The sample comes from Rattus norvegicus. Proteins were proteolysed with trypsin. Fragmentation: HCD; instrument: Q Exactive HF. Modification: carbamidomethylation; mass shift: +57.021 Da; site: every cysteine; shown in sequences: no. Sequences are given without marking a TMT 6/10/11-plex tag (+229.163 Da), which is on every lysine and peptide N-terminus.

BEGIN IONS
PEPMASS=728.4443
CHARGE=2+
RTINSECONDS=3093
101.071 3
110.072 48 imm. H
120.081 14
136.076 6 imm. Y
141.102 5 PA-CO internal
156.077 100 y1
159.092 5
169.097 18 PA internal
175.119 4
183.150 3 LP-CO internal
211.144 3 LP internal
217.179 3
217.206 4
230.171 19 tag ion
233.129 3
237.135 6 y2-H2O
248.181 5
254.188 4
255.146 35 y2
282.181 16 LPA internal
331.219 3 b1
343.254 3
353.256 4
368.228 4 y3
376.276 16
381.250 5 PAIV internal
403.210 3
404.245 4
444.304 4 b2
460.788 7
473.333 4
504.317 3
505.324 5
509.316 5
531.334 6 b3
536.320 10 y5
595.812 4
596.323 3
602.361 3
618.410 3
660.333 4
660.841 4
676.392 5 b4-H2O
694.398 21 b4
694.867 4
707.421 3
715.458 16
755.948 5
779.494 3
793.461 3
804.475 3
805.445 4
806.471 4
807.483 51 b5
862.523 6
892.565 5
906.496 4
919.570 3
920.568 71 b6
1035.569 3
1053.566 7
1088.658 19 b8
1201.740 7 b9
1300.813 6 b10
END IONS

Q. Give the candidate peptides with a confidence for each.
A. TLSYLLPAIVH
Reliability: almost certain, 99%
Not ruled out: none in contention

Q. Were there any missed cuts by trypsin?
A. No missed cleavages.

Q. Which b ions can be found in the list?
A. b1, b2, b3, b4, b5, b6, b8, b9 and b10.

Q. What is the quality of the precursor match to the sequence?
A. The calculated m/z is 728.4423, so the error is +2.8 ppm.

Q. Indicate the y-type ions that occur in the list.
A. y1, y2, y3 and y5.